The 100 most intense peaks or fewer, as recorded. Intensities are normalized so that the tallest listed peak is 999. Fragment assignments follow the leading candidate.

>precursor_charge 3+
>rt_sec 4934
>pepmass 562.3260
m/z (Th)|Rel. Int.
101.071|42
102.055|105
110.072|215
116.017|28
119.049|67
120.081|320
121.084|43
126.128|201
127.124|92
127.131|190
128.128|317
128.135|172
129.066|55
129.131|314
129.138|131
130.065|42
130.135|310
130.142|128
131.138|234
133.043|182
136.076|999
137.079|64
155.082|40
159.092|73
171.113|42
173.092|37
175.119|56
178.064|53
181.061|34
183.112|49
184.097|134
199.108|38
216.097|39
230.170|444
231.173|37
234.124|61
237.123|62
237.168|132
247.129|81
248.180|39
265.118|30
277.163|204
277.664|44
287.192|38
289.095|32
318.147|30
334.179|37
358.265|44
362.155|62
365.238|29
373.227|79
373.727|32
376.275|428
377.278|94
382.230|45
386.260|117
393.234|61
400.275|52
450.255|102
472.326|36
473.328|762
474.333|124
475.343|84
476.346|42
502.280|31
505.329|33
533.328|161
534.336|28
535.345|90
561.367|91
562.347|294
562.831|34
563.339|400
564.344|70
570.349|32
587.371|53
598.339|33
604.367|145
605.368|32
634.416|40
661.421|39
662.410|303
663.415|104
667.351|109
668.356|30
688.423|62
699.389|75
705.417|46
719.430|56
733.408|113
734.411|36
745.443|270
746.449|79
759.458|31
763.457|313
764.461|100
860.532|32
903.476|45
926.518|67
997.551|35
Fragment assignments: 126.128 reporter, 127.124 reporter, 127.131 reporter, 128.128 reporter, 128.135 reporter, 129.131 reporter, 129.138 reporter, 130.135 reporter, 130.142 reporter, 131.138 reporter, 136.076 immonium Y, 137.079 immonium Y M+1, 155.082 AT-H2O internal, 171.113 GL internal, 173.092 AT internal, 216.097 TN internal, 230.170 whole tag, 231.173 whole tag M+1, 237.123 TY-CO internal, 237.168 y(2)++, 265.118 TY internal, 358.265 y(1)-H2O, 365.238 a(1), 376.275 y(1), 377.278 y(1) M+1, 393.234 b(1), 450.255 b(2), 473.328 y(2), 474.333 y(2) M+1, 535.345 a(3), 570.349 y(3)-NH3, 587.371 y(3), 634.416 a(4), 662.410 b(4), 663.415 b(4) M+1, 688.423 y(4), 745.443 b(5)-H2O, 746.449 b(5)-H2O M+1, 759.458 y(5), 763.457 b(5), 764.461 b(5) M+1, 926.518 b(6), 997.551 b(7)
Possible peptides:
1) [TMT6plex]-YGLVTYATNPK[TMT6plex] (firm, 99%)
Calculated monoisotopic mass: 1683.9602 Da; Error: -2.4 ppm; Intensity explained: 61%; Bonds covered: 9 of 10; Neutral mass: 1683.956 Da; Stretches of unproven order: L3-V4

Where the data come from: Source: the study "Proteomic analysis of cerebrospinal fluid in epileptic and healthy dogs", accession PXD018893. The sample analysed here came from Canis lupus familiaris. Conditions of this sample: material: cerebrospinal fluid. Proteins were subjected to digestion with trypsin. Acquisition instrument: Q Exactive Plus.